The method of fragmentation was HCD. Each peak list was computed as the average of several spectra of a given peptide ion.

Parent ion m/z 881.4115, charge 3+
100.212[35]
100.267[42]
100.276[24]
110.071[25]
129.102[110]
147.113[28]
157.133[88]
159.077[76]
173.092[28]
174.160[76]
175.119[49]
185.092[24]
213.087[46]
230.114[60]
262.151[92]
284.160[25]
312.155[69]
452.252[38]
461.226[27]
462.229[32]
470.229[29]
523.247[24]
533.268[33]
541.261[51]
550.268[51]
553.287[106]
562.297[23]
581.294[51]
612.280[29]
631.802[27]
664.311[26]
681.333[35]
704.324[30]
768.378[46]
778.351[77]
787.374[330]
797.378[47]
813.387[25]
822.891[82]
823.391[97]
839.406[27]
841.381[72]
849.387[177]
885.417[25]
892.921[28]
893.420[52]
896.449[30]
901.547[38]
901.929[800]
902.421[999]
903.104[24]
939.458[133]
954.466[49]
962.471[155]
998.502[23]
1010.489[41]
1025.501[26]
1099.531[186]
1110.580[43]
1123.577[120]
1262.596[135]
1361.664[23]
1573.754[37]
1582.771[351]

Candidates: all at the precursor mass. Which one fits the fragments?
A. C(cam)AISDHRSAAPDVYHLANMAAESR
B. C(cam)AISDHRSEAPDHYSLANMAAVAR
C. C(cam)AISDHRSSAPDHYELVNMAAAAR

A.

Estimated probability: 99%
Interpreted peaks:
y1: 175.119
y2: 262.151
y4: 462.229
y5: 533.268
y6: 664.311
y7: 778.351
y8: 849.387
y9: 962.471
y10: 1099.531
y10^2+: 550.268
y11: 1262.596
y11^2+: 631.802
y12: 1361.664
y12^2+: 681.333
y14: 1573.754
y14^2+: 787.374
y15^2+: 822.891
y17^2+: 901.929
y10-18^2+: 541.261
y17-18^2+: 892.921
y17-17^2+: 893.420
internal SA: 159.077
internal PD-28: 185.092
internal PD: 213.087
internal SAA: 230.114
internal PDV: 312.155
internal PDVYH: 612.280
imm(H): 110.071
y15^2+ isotope: 823.391
y17^2+ isotope: 902.421